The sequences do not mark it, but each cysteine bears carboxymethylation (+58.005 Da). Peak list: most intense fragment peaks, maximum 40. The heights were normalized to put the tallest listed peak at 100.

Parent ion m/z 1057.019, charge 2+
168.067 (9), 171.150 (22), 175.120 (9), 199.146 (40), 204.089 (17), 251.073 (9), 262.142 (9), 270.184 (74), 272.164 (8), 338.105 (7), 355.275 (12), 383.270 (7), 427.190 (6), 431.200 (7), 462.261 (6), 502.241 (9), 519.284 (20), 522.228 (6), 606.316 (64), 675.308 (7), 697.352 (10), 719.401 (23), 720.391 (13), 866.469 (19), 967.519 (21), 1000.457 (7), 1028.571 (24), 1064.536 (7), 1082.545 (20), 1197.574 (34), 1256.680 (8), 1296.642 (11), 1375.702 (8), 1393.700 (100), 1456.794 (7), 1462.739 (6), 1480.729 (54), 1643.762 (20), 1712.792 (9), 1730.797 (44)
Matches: {"VVALSM[Dioxidation]SPVDDTFISGSLDK": 0.90}
Mods: dioxidation on M6
Molecular formula: C91H149N21O34S
Theoretical neutral mass: 2112.0297 Da
Order not shown by the fragments: S17-L18, D19-K20
Peak labels: 171.150 is a2 | 199.146 is b2 | 251.073 is internal-SM[Dioxidation] | 262.142 is y2 | 270.184 is b3 | 272.164 is internal-ALS | 338.105 is internal-SM[Dioxidation]S | 355.275 is a4 | 383.270 is b4 | 462.261 is y4 | 519.284 is y5 | 606.316 is y6 | 675.308 is internal-PVDDTF | 697.352 is y13 2+ | 719.401 is y7 | 866.469 is y8 | 967.519 is y9 | 1064.536 is y10-H2O | 1082.545 is y10 | 1197.574 is y11 | 1296.642 is y12 | 1393.700 is y13 | 1480.729 is y14 | 1643.762 is y15 | 1712.792 is y16-H2O | 1730.797 is y16

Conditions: Origin (species): Sus scrofa. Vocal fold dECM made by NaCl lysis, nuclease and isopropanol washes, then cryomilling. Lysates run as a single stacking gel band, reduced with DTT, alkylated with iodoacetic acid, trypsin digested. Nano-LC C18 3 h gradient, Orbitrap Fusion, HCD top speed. Proteolysis: trypsin. The peptides were measured on Orbitrap Fusion.